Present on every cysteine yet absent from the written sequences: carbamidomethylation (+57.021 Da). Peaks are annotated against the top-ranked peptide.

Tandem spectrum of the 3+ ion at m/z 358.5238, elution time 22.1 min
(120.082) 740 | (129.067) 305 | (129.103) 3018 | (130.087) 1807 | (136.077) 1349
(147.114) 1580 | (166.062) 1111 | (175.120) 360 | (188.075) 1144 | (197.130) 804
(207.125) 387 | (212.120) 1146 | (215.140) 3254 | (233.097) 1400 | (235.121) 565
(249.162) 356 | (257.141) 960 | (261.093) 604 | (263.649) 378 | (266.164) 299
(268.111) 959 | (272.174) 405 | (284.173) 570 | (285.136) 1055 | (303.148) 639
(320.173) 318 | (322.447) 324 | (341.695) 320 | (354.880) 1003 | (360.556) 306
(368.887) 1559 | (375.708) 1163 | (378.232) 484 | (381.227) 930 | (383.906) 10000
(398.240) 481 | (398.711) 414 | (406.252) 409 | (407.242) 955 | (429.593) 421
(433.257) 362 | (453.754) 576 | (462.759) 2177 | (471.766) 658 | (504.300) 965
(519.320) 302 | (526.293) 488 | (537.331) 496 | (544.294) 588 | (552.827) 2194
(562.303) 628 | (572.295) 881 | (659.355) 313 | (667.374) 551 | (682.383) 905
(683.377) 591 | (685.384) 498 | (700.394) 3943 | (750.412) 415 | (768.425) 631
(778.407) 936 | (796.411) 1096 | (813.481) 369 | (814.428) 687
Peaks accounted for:
700.394 → y_5+
129.103 → y_1-H2O+
462.759 → y_7-H2O++
130.087 → y_1-NH3+
147.114 → y_1+
233.097 → a_2+
136.077 → immonium Y
407.242 → y_6++
381.227 → y_3+
471.766 → y_7++
562.303 → int. EIYR
261.093 → b_2+
284.173 → y_2+
537.331 → y_4+
813.481 → y_6+
433.257 → int. IYR
519.320 → y_4-H2O+
266.164 → y_2-H2O+
Match: MEIYRPHK (prob. 0.99)
Modified residues: none
Theoretical neutral mass: 1072.5488 Da
Cleavages seen: 7 of 7
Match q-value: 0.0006
Order not fixed by the main ion series: none

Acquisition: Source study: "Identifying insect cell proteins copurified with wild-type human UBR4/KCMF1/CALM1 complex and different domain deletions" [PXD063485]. The sample material stems from Trichoplusia ni. Recorded for this sample: strain: High Five cells; material: purified recombinant human UBR4/KCMF1/CALM1 complex with copurified insect proteins; extract: HisTrap affinity and size-exclusion purification. The proteins had been digested by trypsin. Recorded with HCD fragmentation (instrument: Orbitrap Exploris 480).